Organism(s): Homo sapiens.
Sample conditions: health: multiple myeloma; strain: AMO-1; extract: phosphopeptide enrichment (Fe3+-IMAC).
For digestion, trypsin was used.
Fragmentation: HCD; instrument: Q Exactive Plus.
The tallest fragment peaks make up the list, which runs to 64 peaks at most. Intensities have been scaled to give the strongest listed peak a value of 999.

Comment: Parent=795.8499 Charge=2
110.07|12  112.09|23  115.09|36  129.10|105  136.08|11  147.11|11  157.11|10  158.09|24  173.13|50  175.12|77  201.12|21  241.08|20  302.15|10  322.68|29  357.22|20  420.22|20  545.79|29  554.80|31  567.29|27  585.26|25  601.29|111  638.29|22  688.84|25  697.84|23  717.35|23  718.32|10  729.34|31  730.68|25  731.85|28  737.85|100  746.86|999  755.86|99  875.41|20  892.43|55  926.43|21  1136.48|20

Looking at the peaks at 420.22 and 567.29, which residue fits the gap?
Taking the difference yields 147.07, in agreement with phenylalanine (F), residue mass 147.07.

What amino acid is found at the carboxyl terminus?
The residue is arginine (R).

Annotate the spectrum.
* 746.86 = precursor-H3PO4++
* 601.29 = b5
* 175.12 = y1
* 892.43 = y8-H3PO4
* 173.13 = a2
* 729.34 = b6
* 567.29 = y5
* 158.09 = y1-NH3
* 112.09 = immonium R-NH3
* 926.43 = b8-H3PO4
* 201.12 = b2
* 357.22 = b3
* 1136.48 = y10-H3PO4
* 420.22 = y4
* 302.15 = y3-NH3
* 157.11 = y1-H2O

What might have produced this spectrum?
SLREDQQS[Phospho]FTGSR (0.99)

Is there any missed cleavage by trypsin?
1 missed: after R3.

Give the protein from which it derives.
Linker for activation of T-cells family member 2 (LAT2, Q9GZY6), residues 44 to 56.